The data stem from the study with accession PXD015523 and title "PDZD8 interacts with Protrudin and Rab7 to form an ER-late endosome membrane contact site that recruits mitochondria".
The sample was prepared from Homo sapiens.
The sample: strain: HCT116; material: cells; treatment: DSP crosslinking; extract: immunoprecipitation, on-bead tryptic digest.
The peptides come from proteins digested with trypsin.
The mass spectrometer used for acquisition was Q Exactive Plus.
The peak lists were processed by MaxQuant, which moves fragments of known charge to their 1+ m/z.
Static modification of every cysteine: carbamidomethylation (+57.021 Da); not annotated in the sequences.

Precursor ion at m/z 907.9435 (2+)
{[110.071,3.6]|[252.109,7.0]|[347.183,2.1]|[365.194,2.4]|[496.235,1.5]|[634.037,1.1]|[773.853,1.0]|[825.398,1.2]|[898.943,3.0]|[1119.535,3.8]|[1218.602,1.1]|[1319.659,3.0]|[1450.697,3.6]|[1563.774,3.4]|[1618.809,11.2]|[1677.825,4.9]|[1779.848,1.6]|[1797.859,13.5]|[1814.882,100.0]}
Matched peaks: immonium H at 110.07 | b2 at 252.11 | b3-H2O at 347.18 | b3 at 365.19 | b4 at 496.24 | b7 at 825.40 | parent-H2O(2+) at 898.94 | y10 at 1119.54 | y11 at 1218.60 | y12 at 1319.66 | y13 at 1450.70 | y14 at 1563.77 | y15 at 1677.83 | parent at 1814.88
Call: HNLMTVEQNNGSSQKK
ID confidence: probable
Other contenders: -
Molecular formula: C73H123N25O27S; Monoisotopic mass: 1813.8741 Da; Precursor error: -0.9 ppm; Matched intensity: 83%; Backbone bonds with an ion: 7 of 15; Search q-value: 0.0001; Protein match: Serine/threonine-protein kinase PRP4 homolog (PRP4K, Q13523); Protein positions: 611-626; Organism: Homo sapiens